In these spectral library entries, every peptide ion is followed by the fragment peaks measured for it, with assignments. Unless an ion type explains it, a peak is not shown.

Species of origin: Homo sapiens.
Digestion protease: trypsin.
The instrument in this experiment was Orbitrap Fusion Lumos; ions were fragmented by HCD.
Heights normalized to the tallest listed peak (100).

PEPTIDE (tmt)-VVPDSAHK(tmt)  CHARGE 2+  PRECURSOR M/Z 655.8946
110.071 8 immonium H
230.169 99 intact tag
301.243 39 a1
329.238 89 b1
376.275 47 y1
400.310 16 a2
428.306 64 b2
442.244 10 y6^2
508.216 8 int. PDSAH
513.334 30 y2
584.372 7 y3
640.385 24 b4
671.401 41 y4
786.424 7 y5
798.446 13 b6
883.481 100 y6
982.549 26 y7
How sure: very strong

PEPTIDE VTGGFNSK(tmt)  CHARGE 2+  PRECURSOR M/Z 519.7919
120.080 51 immonium F
159.076 7 int. TG
173.128 27 a2
183.112 8 b2-18
201.123 15 b2
216.097 18 int. TGG
230.170 27 intact tag
240.134 8 b3-18
262.118 10 int. FN
315.167 5 b4
354.200 7 y4-17^2
363.166 6 int. TGGF
376.276 51 y1
410.730 4 y6-18^2
445.298 5 y2-18
461.252 4 y7-18^2
463.308 84 y2
559.340 8 y3-18
560.324 34 y3-17
577.351 100 y3
707.396 5 y4-17
724.419 25 y4
764.410 4 y5-17
781.441 23 y5
821.435 8 y6-17
838.461 67 y6
939.511 11 y7
How sure: very strong

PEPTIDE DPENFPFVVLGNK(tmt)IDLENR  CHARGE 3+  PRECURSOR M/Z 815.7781
120.081 13 immonium F
175.119 9 y1
185.092 17 a2
213.087 14 b2
217.133 16 int. FP-28
227.103 7 int. PE
230.170 16 intact tag
245.128 21 int. FP
289.162 14 y2
324.120 9 b3-18
341.146 9 int. PEN
342.131 17 b3
344.197 19 int. PFV
439.147 8 b4-17
443.266 7 int. PFVV
456.173 21 b4
531.289 28 y4
603.242 11 b5
644.367 14 y9^2
700.908 14 y10^2
750.442 18 y11^2
750.944 18 y11^2 isotope
799.976 10 y12^2
800.475 12 y12^2 isotope
873.510 10 y13^2
913.527 7 y14-17^2
922.036 61 y14^2
922.537 100 y14^2 isotope
995.568 7 y15^2
996.072 16 y15^2 isotope
1287.719 13 y9
1400.800 10 y10
1499.872 6 y11
How sure: strong